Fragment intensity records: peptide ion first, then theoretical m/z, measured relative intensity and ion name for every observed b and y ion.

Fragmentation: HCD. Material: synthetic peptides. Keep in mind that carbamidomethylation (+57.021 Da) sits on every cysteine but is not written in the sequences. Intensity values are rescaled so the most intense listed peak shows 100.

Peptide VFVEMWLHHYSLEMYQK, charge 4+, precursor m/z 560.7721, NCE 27
- 147.113 , 10 = y_1
- 159.090 , 7 = Imm-W
- 247.144 , 45 = b_2
- 275.171 , 6 = y_2
- 285.141 , 2 = y_4(2+)
- 346.213 , 2 = b_3
- 406.205 , 1 = y_6(2+)
- 438.235 , 15 = y_3
- 475.255 , 3 = b_4
- 477.229 , 4 = b_11(3+)
- 569.275 , 30 = y_4
- 589.278 , 7 = y_13(3+)
- 590.292 , 4 = b_9(2+)
- 599.782 , 7 = y_9(2+)
- 606.296 , 3 = b_5
- 632.292 , 11 = y_14(3+)
- 665.315 , 100 = y_15(3+)
- 668.311 , 18 = y_10(2+)
- 671.824 , 3 = b_10(2+)
- 698.318 , 22 = y_5
- 714.338 , 65 = y_16(3+)
- 715.340 , 31 = b_11(2+)
- 724.853 , 17 = y_11(2+)
- 771.882 , 1 = b_12(2+)
- 811.402 , 10 = y_6
- 817.893 , 25 = y_12(2+)
- 836.403 , 15 = b_13(2+)
- 883.413 , 53 = y_13(2+)
- 898.434 , 8 = y_7
- 901.923 , 3 = b_14(2+)
- 947.934 , 55 = y_14(2+)
- 997.469 , 5 = y_15(2+)
- 1061.497 , 5 = y_8
- 1198.556 , 6 = y_9

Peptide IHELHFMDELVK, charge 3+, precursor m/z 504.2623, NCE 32
- 147.113 , 100 = y_1
- 246.181 , 39 = y_2
- 247.142 , 1 = b_4(2+)
- 251.150 , 72 = b_2
- 302.171 , 10 = y_5(2+)
- 315.672 , 34 = b_5(2+)
- 359.265 , 14 = y_3
- 367.691 , 1 = y_6(2+)
- 380.193 , 60 = b_3
- 389.206 , 15 = b_6(2+)
- 441.225 , 7 = y_7(2+)
- 454.726 , 5 = b_7(2+)
- 488.308 , 19 = y_4
- 493.277 , 14 = b_4
- 509.755 , 39 = y_8(2+)
- 512.239 , 33 = b_8(2+)
- 566.297 , 9 = y_9(2+)
- 576.761 , 84 = b_9(2+)
- 603.335 , 32 = y_5
- 630.336 , 21 = b_5
- 630.818 , 20 = y_10(2+)
- 633.303 , 8 = b_10(2+)
- 682.837 , 1 = b_11(2+)
- 699.348 , 42 = y_11(2+)
- 734.375 , 39 = y_6
- 777.404 , 5 = b_6
- 881.444 , 32 = y_7
- 908.445 , 2 = b_7
- 1018.503 , 8 = y_8
- 1023.472 , 3 = b_8
- 1131.587 , 7 = y_9
- 1152.514 , 21 = b_9
- 1260.629 , 2 = y_10
- 1265.598 , 4 = b_10

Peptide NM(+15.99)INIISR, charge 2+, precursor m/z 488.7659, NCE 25
- 175.119 , 5 = y_1
- 262.086 , 81 = b_2
- 262.151 , 23 = y_2
- 358.227 , 1 = y_6(2+)
- 375.170 , 20 = b_3
- 375.235 , 35 = y_3
- 431.744 , 13 = y_7(2+)
- 488.319 , 27 = y_4
- 602.362 , 82 = y_5
- 715.446 , 100 = y_6
- 802.413 , 1 = b_7
- 862.482 , 2 = y_7

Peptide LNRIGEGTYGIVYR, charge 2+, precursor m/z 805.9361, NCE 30
- 175.119 , 100 = y_1
- 228.134 , 18 = b_2
- 384.235 , 47 = b_3
- 683.383 , 41 = b_6
- 692.373 , 15 = y_12(2+)
- 928.489 , 86 = y_8
- 1057.531 , 13 = y_9
- 1061.537 , 43 = b_10
- 1114.553 , 74 = y_10
- 1227.637 , 85 = y_11
- 1273.690 , 35 = b_12
- 1436.753 , 38 = b_13

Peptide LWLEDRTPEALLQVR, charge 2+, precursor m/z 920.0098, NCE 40
- 175.119 , 78 = y_1
- 274.187 , 13 = y_2
- 300.171 , 100 = b_2
- 402.246 , 14 = y_3
- 413.255 , 9 = b_3
- 463.277 , 2 = y_8(2+)
- 515.330 , 13 = y_4
- 542.297 , 2 = b_4
- 570.788 , 5 = b_9(2+)
- 591.851 , 64 = y_10(2+)
- 606.306 , 8 = b_10(2+)
- 628.414 , 10 = y_5
- 649.365 , 20 = y_11(2+)
- 699.451 , 44 = y_6
- 770.428 , 6 = y_13(2+)
- 813.425 , 20 = b_6
- 828.494 , 8 = y_7
- 863.468 , 6 = y_14(2+)
- 914.473 , 7 = b_7
- 925.547 , 87 = y_8
- 1026.594 , 30 = y_9
- 1140.568 , 23 = b_9
- 1211.605 , 32 = b_10
- 1324.690 , 22 = b_11
- 1437.774 , 8 = b_12
- 1565.832 , 6 = b_13

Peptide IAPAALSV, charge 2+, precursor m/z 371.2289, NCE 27
- 118.086 , 7 = y_1
- 185.128 , 100 = b_2
- 205.118 , 19 = y_2
- 353.218 , 18 = b_4
- 424.255 , 7 = b_5
- 557.329 , 32 = y_6
- 628.366 , 6 = y_7

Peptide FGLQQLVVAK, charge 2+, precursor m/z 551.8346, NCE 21
- 147.113 , 33 = y_1
- 205.097 , 40 = b_2
- 218.150 , 74 = y_2
- 317.218 , 84 = y_3
- 318.181 , 45 = b_3
- 393.248 , 23 = y_7(2+)
- 416.287 , 42 = y_4
- 446.240 , 40 = b_4
- 449.790 , 97 = y_8(2+)
- 478.300 , 19 = y_9(2+)
- 529.371 , 36 = y_5
- 574.298 , 17 = b_5
- 657.429 , 85 = y_6
- 687.382 , 20 = b_6
- 785.488 , 100 = y_7
- 786.451 , 53 = b_7
- 885.519 , 31 = b_8
- 898.572 , 22 = y_8
- 955.594 , 43 = y_9

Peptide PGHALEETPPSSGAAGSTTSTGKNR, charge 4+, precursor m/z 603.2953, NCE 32
- 155.081 , 2 = b_2
- 175.119 , 4 = y_1
- 238.634 , 1 = b_5(2+)
- 288.167 , 2 = y_5(2+)
- 289.162 , 4 = y_2
- 292.140 , 6 = b_3
- 303.156 , 2 = b_6(2+)
- 331.683 , 3 = y_6(2+)
- 363.178 , 11 = b_4
- 367.677 , 7 = b_7(2+)
- 382.206 , 6 = y_7(2+)
- 417.257 , 1 = y_3
- 418.201 , 9 = b_8(2+)
- 432.730 , 3 = y_8(2+)
- 466.727 , 6 = b_9(2+)
- 474.278 , 5 = y_4
- 476.262 , 11 = b_5
- 493.578 , 11 = y_16(3+)
- 504.757 , 7 = y_10(2+)
- 525.929 , 100 = y_17(3+)
- 540.276 , 5 = y_11(2+)
- 558.770 , 1 = b_11(2+)
- 559.611 , 3 = y_18(3+)
- 575.326 , 6 = y_5
- 575.794 , 3 = y_12(2+)
- 604.305 , 23 = y_13(2+)
- 605.304 , 11 = b_6
- 647.821 , 12 = y_14(2+)
- 662.358 , 11 = y_6
- 691.337 , 15 = y_15(2+)
- 701.833 , 2 = b_15(2+)
- 734.347 , 9 = b_7
- 739.863 , 49 = y_16(2+)
- 763.406 , 6 = y_7
- 788.390 , 24 = y_17(2+)
- 835.394 , 20 = b_8
- 838.914 , 2 = y_18(2+)
- 864.453 , 4 = y_8
- 951.485 , 2 = y_9
- 1008.507 , 5 = y_10
- 1079.544 , 3 = y_11

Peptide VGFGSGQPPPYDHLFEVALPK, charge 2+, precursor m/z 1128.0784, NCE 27
- 147.113 , 3 = y_1
- 244.166 , 63 = y_2
- 304.166 , 2 = b_3
- 357.250 , 9 = y_3
- 361.187 , 3 = b_4
- 428.287 , 11 = y_4
- 448.219 , 3 = b_5
- 505.241 , 4 = b_6
- 527.355 , 5 = y_5
- 633.299 , 60 = b_7
- 656.398 , 3 = y_6
- 714.880 , 5 = y_12(2+)
- 730.352 , 15 = b_8
- 763.406 , 9 = y_13(2+)
- 803.466 , 5 = y_7
- 811.932 , 96 = y_14(2+)
- 827.405 , 4 = b_9
- 864.904 , 4 = b_16(2+)
- 904.473 , 2 = y_16(2+)
- 914.439 , 5 = b_17(2+)
- 916.550 , 2 = y_8
- 924.457 , 1 = b_10
- 947.989 , 3 = y_17(2+)
- 949.957 , 11 = b_18(2+)
- 976.499 , 5 = y_18(2+)
- 1006.499 , 7 = b_19(2+)
- 1050.033 , 4 = y_19(2+)
- 1053.609 , 11 = y_9
- 1078.544 , 3 = y_20(2+)
- 1087.521 , 1 = b_11
- 1168.636 , 3 = y_10
- 1202.548 , 2 = b_12
- 1339.607 , 1 = b_13
- 1428.752 , 7 = y_12
- 1452.691 , 3 = b_14
- 1525.805 , 26 = y_13
- 1599.759 , 2 = b_15
- 1622.858 , 100 = y_14
- 1728.802 , 3 = b_16
- 1827.870 , 3 = b_17
- 1898.907 , 3 = b_18

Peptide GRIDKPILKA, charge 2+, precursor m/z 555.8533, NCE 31
- 218.150 , 65 = y_2
- 331.234 , 24 = y_3
- 390.740 , 34 = b_7(2+)
- 442.241 , 44 = b_4
- 447.282 , 19 = b_8(2+)
- 511.329 , 100 = b_9(2+)
- 570.336 , 42 = b_5
- 780.473 , 60 = b_7
- 893.557 , 95 = b_8

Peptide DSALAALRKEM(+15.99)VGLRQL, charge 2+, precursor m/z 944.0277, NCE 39
- 132.102 , 8 = y_1
- 203.066 , 34 = b_2
- 260.160 , 14 = y_2
- 274.103 , 100 = b_3
- 387.187 , 55 = b_4
- 416.262 , 12 = y_3
- 458.225 , 42 = b_5
- 529.262 , 37 = b_6
- 586.367 , 32 = y_5
- 642.346 , 14 = b_7
- 685.436 , 29 = y_6
- 832.471 , 12 = y_7
- 1055.584 , 26 = b_10